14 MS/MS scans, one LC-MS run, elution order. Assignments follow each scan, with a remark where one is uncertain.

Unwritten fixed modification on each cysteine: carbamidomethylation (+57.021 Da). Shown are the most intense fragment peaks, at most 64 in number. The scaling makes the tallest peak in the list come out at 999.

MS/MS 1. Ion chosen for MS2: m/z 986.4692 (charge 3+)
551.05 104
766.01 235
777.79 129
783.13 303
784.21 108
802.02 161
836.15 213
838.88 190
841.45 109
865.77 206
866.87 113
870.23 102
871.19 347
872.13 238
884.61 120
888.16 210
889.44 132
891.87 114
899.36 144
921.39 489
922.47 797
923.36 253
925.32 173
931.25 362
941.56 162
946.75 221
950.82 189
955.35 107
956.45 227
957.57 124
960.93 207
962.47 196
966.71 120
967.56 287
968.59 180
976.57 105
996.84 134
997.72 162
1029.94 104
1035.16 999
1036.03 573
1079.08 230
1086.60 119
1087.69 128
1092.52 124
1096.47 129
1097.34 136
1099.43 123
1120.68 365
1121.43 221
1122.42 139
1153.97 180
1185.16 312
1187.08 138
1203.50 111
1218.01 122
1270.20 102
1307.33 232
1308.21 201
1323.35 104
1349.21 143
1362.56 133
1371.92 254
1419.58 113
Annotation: 551.05: y5, 783.13: y7, 784.21: y7+i, 922.47: y16²⁺, 931.25: b16²⁺, 1035.16: y18²⁺, 1087.69: b19²⁺, 1096.47: y10, 1120.68: y20²⁺, 1185.16: y21²⁺, 1203.50: b21²⁺, 1307.33: y23²⁺, 1371.92: y24²⁺
Leading candidate: LTEDEEGNPQLQQHQLITVTMSSDSR picked at isotope +1
Probability: 0.35
Observed mass: 2956.386 Da (M+1 peak)

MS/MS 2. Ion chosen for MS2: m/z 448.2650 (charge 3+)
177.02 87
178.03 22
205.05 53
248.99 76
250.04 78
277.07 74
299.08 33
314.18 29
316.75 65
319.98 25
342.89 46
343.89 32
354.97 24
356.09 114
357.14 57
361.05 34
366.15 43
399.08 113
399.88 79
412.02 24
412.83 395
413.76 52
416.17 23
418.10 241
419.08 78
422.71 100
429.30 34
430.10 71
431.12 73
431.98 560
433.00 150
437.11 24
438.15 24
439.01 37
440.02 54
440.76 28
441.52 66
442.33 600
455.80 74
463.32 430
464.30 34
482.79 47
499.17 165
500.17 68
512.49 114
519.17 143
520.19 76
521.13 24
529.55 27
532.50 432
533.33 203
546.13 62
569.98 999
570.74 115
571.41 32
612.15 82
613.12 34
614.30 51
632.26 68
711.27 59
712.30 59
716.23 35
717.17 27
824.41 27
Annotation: 356.09: b7²⁺, 361.05: y2, 366.15: y6²⁺, 412.83: b8²⁺, 418.10: y3, 419.08: y3+i, 422.71: y7²⁺, 442.33: prec-H2O³⁺, 463.32: b9²⁺, 499.17: b5, 500.17: b5+i, 519.17: y4, 612.15: b6, 613.12: b6+i, 632.26: y5, 711.27: b7, 824.41: b8
Leading candidate: KGDVVIVLTGWR
Probability: 0.75
Observed mass: 1341.773 Da

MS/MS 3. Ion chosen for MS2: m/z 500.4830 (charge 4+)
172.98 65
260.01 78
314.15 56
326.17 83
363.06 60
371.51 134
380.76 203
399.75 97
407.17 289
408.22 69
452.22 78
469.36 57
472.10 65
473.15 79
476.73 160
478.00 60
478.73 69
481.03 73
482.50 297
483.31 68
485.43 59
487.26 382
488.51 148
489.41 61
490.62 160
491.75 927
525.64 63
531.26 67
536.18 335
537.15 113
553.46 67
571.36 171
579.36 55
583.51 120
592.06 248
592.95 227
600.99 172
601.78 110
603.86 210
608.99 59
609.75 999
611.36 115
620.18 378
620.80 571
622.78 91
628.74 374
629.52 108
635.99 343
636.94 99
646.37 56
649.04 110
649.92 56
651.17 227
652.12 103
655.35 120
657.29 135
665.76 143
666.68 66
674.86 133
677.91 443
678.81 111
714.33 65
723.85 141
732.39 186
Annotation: 172.98: b2, 326.17: y5²⁺, 380.76: b7²⁺, 407.17: y3, 408.22: y3+i, 487.26: b9²⁺, 531.26: b5, 536.18: y4, 537.15: y4+i, 571.36: y14³⁺, 592.06: y9²⁺ or b11-H2O²⁺, 609.75: y15³⁺, 620.80: y10²⁺, 628.74: y16³⁺, 651.17: y5, 652.12: y5+i, 674.86: b12²⁺, 677.91: y11²⁺, 732.39: b13²⁺
Leading candidate: DGDKN(+0.98)NDGRIDFDEFLK
Probability: 0.70
Competing matches: DGDKNN(+0.98)DGRIDFDEFLK, 0.20
Observed mass: 1997.903 Da

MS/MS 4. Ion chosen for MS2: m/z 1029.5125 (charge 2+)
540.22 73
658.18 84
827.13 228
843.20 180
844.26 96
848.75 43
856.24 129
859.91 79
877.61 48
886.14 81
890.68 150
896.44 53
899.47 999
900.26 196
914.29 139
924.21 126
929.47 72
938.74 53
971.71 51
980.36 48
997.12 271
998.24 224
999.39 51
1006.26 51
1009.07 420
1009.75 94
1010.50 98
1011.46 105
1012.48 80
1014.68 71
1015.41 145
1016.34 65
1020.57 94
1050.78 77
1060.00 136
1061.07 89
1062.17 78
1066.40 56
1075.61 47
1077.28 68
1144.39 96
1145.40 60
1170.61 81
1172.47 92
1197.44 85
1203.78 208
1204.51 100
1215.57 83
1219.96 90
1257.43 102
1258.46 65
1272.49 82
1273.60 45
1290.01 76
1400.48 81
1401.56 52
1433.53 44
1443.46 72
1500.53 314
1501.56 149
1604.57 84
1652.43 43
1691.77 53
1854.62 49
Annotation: 540.22: b5-H2O, 658.18: y6, 843.20: y8, 844.26: y8+i, 899.47: y18²⁺, 914.29: y9 or b9, 1015.41: y10, 1016.34: y10+i, 1020.57: prec-H2O²⁺, 1144.39: y11 or b11, 1197.44: b12-H2O, 1215.57: b12, 1257.43: y12, 1258.46: y12+i, 1272.49: b13, 1273.60: b13+i, 1400.48: b14, 1401.56: b14+i, 1443.46: y14, 1500.53: y15, 1501.56: y15+i, 1604.57: b16, 1691.77: b17, 1854.62: b18
Leading candidate: FLPTVGGQ(+0.98)LETAGQGFSYGK
Probability: 0.90
Modifications: deamidation on Q8; Elemental formula: C94H140N22O30; Mass error: -0.1 ppm; Bonds covered: 11 of 19; Observed mass: 2057.010 Da; Order not fixed by the main ion series: F1-L2, P3-V5, G7-Q8, L9-E10, T11-A12, G15-F16, G19-K20

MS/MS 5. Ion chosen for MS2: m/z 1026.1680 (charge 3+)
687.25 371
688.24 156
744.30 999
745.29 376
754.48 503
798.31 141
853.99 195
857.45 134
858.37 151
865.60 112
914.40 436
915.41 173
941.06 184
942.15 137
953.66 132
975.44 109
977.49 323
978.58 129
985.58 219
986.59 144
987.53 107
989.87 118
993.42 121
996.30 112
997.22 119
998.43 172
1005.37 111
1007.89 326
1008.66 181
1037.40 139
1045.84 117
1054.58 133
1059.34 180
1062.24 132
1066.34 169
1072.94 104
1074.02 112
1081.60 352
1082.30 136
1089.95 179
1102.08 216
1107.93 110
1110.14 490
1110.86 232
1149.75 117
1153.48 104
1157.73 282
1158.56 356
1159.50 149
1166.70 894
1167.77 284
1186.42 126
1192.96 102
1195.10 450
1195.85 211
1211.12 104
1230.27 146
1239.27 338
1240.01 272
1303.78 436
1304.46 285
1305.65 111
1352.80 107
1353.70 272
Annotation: 687.25: y7, 688.24: y7+i, 744.30: y8, 745.29: y8+i, 857.45: y9, 914.40: y10, 915.41: y10+i, 985.58: y11, 986.59: y11+i, 1007.89: y20²⁺, 1045.84: b19²⁺, 1081.60: b20²⁺, 1110.14: b21²⁺, 1153.48: y22²⁺ or y13-NH3, 1166.70: b22²⁺, 1195.10: b23²⁺, 1239.27: y24²⁺, 1303.78: y25²⁺
Leading candidate: VTGLVEGNEYEFHVMAENAAGIGPASGISR picked at isotope +1
Probability: 0.90
Modifications: none; Elemental formula: C133H207N37O45S; Bonds covered: 8 of 29; Observed mass: 3075.482 Da (M+1 peak); Order not fixed by the main ion series: V1-V5, G7-Y10, E11-A19, P24-R30

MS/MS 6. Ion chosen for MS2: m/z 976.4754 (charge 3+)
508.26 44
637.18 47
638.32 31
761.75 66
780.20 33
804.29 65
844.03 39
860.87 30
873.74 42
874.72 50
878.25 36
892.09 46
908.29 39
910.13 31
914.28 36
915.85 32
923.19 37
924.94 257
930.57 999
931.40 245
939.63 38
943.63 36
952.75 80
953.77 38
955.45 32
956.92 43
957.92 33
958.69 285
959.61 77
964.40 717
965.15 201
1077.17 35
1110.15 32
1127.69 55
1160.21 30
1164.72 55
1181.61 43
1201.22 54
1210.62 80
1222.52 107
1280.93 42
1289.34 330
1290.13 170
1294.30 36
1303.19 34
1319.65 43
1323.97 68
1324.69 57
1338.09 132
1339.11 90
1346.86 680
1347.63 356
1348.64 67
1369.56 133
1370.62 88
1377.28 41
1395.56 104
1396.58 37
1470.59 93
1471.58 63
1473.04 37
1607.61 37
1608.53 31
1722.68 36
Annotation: 508.26: y3, 637.18: y4, 804.29: y12²⁺, 878.25: y6, 924.94: y23-NH3³⁺ or y23-H2O³⁺, 930.57: y23³⁺, 1222.52: y9, 1289.34: y21²⁺, 1303.19: b22²⁺, 1319.65: b12, 1338.09: y22-NH3²⁺ or y22-H2O²⁺, 1346.86: y22²⁺, 1369.56: y10, 1370.62: y10+i, 1395.56: y23²⁺, 1470.59: y11, 1471.58: y11+i, 1607.61: y12, 1608.53: y12+i, 1722.68: y13
Leading candidate: HPNGTQETILLN(+0.98)HTFNETQIEWFR picked at isotope +1
Probability: 0.60
Competing matches: HPN(+0.98)GTQETILLNHTFNETQIEWFR picked at isotope +1, 0.20; HPN(+0.98)GTQETILLN(+0.98)HTFNETQIEWFR, 0.05
Observed mass: 2926.404 Da (M+1 peak)

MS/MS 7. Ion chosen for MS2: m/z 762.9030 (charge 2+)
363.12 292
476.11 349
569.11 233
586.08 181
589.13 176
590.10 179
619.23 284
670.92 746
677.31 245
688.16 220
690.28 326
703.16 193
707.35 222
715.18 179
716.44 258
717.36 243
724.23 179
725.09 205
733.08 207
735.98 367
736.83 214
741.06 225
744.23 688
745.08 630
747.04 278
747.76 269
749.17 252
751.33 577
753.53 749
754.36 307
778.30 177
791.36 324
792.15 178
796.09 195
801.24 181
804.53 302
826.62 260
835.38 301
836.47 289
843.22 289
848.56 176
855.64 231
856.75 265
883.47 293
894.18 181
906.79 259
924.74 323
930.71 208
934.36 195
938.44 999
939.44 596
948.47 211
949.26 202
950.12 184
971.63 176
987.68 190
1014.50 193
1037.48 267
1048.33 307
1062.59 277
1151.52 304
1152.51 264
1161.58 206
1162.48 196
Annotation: 363.12: y3, 476.11: y4, 569.11: b6-NH3, 586.08: b6, 589.13: y5, 690.28: y6, 715.18: b7-H2O, 753.53: prec-H2O²⁺, 791.36: y7, 938.44: y8, 939.44: y8+i, 1037.48: y9, 1048.33: b10, 1151.52: y10, 1152.51: y10+i, 1161.58: b11
Leading candidate: GTDVNVFTTILTSR picked at isotope +1
Probability: 0.80
Competing matches: GTDVN(+0.98)VFTTILTSR, 0.05
Observed mass: 1523.791 Da (M+1 peak)

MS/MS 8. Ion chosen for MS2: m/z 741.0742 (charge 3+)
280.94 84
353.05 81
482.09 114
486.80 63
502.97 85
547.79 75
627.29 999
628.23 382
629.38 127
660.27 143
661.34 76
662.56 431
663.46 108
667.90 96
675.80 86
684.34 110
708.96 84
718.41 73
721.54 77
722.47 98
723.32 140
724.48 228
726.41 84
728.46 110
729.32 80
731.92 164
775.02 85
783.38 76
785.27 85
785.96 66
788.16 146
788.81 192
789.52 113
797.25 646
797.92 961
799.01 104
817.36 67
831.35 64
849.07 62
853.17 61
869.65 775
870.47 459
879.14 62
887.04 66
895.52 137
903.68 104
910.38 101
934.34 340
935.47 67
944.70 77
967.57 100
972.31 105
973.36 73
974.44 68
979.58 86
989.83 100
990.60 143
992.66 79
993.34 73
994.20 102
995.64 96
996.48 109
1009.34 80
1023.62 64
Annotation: nothing assigned
Leading candidate: unidentified
Observed mass: 2220.201 Da

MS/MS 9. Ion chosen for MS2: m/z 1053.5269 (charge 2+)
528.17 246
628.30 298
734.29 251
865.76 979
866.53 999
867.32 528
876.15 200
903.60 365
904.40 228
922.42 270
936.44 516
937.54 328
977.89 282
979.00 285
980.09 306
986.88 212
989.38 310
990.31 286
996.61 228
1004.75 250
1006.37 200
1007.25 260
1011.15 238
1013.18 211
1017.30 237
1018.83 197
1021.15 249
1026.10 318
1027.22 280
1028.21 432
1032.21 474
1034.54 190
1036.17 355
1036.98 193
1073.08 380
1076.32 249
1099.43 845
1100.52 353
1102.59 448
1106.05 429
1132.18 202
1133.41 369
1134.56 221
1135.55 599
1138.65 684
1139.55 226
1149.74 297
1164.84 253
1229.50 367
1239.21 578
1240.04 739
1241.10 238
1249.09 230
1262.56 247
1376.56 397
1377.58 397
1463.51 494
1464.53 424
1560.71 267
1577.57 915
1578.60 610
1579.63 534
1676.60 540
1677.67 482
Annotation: 528.17: b5, 734.29: y6, 936.44: y8, 937.54: y8+i, 1006.37: b9, 1099.43: y9, 1100.52: y9+i, 1262.56: y10, 1376.56: y11, 1377.58: y11+i, 1463.51: y12, 1464.53: y12+i, 1577.57: y13, 1578.60: y13+i, 1676.60: y14, 1677.67: y14+i
Leading candidate: SPLMVNSNYYAMDFVLIK picked at isotope +1
Probability: 0.85
Modifications: none; Elemental formula: C97H149N21O27S2; Bonds covered: 8 of 17; Observed mass: 2105.039 Da (M+1 peak); Order not fixed by the main ion series: S1-M4, A11-M12, D13-K18

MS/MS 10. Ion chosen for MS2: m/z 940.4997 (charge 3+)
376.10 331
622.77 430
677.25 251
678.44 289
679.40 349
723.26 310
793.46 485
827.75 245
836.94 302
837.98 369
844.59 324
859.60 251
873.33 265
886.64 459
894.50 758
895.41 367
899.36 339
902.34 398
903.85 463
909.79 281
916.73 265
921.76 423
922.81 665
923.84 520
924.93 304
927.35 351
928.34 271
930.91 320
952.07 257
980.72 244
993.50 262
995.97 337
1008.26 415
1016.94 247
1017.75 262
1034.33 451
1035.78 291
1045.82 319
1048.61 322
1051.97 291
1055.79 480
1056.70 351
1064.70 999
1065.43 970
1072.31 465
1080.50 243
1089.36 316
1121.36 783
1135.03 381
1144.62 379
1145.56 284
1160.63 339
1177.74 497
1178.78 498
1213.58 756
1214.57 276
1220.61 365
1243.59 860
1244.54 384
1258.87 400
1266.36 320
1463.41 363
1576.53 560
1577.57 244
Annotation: 376.10: y3, 677.25: y6, 679.40: y12²⁺, 836.94: y15²⁺ or b15²⁺, 1034.33: y9, 1072.31: b19²⁺
Leading candidate: NPTLFIFAENDTVIPLEQ(+0.98)VSTLTQK
Probability: 0.30
Competing matches: N(+0.98)PTLFIFAENDTVIPLEQVSTLTQK, 0.25; NPTLFIFAENDTVIPLEQVSTLTQK picked at isotope +1, 0.10
Observed mass: 2818.477 Da

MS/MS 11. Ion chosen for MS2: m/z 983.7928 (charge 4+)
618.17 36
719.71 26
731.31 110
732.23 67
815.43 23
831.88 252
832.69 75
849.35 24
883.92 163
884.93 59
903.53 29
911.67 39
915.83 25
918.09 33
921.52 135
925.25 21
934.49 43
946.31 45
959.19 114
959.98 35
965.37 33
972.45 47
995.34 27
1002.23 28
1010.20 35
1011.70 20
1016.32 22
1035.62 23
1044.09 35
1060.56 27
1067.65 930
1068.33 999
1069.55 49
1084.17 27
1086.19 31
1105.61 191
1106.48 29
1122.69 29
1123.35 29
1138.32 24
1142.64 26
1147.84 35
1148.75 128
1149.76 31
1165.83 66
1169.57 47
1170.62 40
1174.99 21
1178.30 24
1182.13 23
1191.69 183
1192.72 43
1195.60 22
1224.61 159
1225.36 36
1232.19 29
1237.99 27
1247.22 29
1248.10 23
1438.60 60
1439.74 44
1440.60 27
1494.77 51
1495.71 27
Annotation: 618.17: b5, 731.31: b6, 732.23: b6+i, 831.88: y23³⁺, 883.92: y24³⁺, 921.52: y25³⁺, 959.19: y26³⁺, 1067.65: y29³⁺, 1086.19: y20²⁺, 1105.61: y30³⁺, 1148.75: y31³⁺, 1169.57: b10, 1170.62: b10+i, 1224.61: y33³⁺, 1247.22: y23²⁺
Leading candidate: LFVEEIPVEIIRPPQDILEAPGADVIFLAELNKDK picked at isotope +1
Probability: 0.80
Observed mass: 3931.142 Da (M+1 peak)

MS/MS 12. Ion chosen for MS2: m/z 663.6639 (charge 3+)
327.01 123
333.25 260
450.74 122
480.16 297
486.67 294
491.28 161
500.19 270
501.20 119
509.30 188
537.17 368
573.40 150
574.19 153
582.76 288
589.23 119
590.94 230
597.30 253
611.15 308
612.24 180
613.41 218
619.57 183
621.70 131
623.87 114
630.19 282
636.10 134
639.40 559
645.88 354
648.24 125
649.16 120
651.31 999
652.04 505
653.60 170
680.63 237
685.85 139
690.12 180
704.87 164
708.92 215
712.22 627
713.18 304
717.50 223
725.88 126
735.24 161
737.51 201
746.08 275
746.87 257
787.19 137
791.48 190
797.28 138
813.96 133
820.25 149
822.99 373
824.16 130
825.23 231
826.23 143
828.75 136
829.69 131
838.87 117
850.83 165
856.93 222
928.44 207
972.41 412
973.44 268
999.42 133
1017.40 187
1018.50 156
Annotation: 327.01: b4-H2O, 480.16: y4, 509.30: b10²⁺, 537.17: b6-H2O, 582.76: b11²⁺, 611.15: y5, 639.40: b12²⁺, 712.22: y6, 713.18: y6+i, 822.99: y14²⁺, 825.23: y7, 826.23: y7+i, 828.75: b15²⁺, 972.41: y8, 973.44: y8+i, 999.42: b10-H2O, 1017.40: b10
Leading candidate: EASGPIN(+0.98)FTVFLTMFGEK
Probability: 0.75
Observed mass: 1987.970 Da

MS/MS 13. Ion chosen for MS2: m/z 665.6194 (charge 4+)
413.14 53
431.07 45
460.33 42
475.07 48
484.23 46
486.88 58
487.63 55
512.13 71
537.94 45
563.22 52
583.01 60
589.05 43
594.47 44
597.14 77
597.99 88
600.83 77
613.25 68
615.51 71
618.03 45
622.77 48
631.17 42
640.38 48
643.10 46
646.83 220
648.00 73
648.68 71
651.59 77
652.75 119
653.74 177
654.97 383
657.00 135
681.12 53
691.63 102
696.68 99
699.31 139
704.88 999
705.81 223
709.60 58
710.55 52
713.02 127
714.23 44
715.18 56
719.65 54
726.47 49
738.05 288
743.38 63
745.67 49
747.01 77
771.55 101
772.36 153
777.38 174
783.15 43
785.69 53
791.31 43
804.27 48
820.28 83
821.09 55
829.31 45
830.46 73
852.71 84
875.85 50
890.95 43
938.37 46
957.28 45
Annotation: nothing assigned
Leading candidate: no peptide assigned
Observed mass: 2658.448 Da

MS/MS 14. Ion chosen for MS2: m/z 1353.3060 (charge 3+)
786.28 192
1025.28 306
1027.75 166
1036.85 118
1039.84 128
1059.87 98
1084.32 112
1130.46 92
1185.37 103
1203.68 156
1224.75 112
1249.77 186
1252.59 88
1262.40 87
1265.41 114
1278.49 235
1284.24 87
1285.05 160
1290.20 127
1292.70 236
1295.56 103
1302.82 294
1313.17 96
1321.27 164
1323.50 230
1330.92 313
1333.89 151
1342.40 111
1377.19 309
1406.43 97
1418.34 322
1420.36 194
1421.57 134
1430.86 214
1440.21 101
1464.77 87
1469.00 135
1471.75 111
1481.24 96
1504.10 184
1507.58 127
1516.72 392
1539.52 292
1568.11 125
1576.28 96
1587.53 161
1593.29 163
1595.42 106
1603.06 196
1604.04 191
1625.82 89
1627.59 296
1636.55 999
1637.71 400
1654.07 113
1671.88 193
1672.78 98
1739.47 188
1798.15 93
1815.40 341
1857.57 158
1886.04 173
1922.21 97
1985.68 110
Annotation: 786.28: b7, 1025.28: y9, 1036.85: b19²⁺ or y19²⁺, 1252.59: y11, 1323.50: y12, 1420.36: y13, 1507.58: y14, 1516.72: b28²⁺, 1587.53: y29²⁺, 1636.55: y30²⁺, 1671.88: y31²⁺, 1798.15: b33²⁺, 1985.68: b18
Leading candidate: ESQEQLAPLSDDFLLDALSQDFSSPANISSLEFEDAK picked at isotope +1
Probability: 0.90
Modifications: none; Elemental formula: C177H270N42O67; Bonds covered: 10 of 36; Observed mass: 4056.896 Da (M+1 peak); Order not fixed by the main ion series: E1-L6, L9-L18, S19-S23, N27-I28, S29-F33, E34-K37

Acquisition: The peptides result from digestion with trypsin. Fragmentation | CID. Fragment tolerance: 0.5 m/z.